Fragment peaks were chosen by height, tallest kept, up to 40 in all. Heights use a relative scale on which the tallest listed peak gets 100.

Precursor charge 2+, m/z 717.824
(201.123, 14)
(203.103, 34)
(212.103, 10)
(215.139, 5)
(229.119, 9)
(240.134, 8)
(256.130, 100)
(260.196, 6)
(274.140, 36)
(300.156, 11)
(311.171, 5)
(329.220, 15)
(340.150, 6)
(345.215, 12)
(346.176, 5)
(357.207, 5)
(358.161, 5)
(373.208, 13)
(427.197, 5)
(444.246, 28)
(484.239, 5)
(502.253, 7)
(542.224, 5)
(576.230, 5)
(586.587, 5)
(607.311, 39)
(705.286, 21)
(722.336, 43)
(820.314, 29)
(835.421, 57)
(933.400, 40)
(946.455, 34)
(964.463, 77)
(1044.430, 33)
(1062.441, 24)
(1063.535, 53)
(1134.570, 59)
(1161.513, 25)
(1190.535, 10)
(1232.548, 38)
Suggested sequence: TTAVEIDYDS[+79.9663]LK
Estimated confidence: 99%
Not ruled out: n/a
PTMs: phosphorylation on S10; Chemical formula: C59H96N13O26P; Bond coverage: 9 of 11; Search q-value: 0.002; Protein: FYN-binding protein 1 (FYB1, O15117); Residues: 564-575; Species: Homo sapiens
Peak labels:
- 201.123: internal VE-CO
- 203.103: b2+
- 229.119: internal VE
- 256.130: b3-H2O+
- 260.196: y2+
- 274.140: b3+
- 300.156: internal AVE
- 329.220: y3-H3PO4+
- 340.150: internal EID-H2O
- 345.215: a4+
- 358.161: internal EID
- 373.208: b4+
- 427.197: y3+
- 444.246: y4-H3PO4+
- 484.239: b5-H2O+
- 502.253: b5+
- 542.224: y4+
- 607.311: y5-H3PO4+
- 705.286: y5+
- 722.336: y6-H3PO4+
- 820.314: y6+
- 835.421: y7-H3PO4+
- 933.400: y7+
- 964.463: y8-H3PO4+
- 1044.430: y8-H2O+
- 1062.441: y8+
- 1063.535: y9-H3PO4+
- 1134.570: y10-H3PO4+
- 1161.513: y9+
- 1232.548: y10+

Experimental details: Biological source: Homo sapiens. Digested with trypsin. Spectrometer: Q Exactive HF-X. Fragment m/z values are singly charged equivalents where a charge could be assigned, and as recorded otherwise.